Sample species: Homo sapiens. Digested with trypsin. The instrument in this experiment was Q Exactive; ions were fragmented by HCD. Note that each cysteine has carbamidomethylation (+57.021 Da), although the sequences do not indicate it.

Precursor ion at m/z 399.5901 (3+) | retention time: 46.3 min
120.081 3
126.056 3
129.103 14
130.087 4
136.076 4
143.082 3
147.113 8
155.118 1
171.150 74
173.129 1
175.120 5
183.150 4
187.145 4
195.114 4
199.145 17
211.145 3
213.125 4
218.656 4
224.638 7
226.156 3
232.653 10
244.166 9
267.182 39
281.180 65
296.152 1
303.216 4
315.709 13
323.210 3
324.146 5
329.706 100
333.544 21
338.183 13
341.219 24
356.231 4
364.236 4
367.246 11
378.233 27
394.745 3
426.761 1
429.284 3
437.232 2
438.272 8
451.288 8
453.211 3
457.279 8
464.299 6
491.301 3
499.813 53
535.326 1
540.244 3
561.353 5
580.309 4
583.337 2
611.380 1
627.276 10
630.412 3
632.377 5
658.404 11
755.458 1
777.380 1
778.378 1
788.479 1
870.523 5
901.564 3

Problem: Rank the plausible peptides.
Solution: VVPLRPPPPPK, probability 99%

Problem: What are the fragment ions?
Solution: 171.150: a2; 499.813: y9^2; 341.219: y3; 333.544: y9^3; 199.145: b2; 129.103: y1-H2O; 367.246: int(PLR); 658.404: int(PLRPPP); 244.166: y2; 438.272: y4; 147.113: y1; 451.288: y8^2; 464.299: int(PLRP); 561.353: int(PLRPP); 632.377: y6; 130.087: y1-NH3; 226.156: y2-H2O; 323.210: b6-NH3^2; 394.745: y7^2; 901.564: y8; 491.301: y9-NH3^2; 535.326: y5; 788.479: y7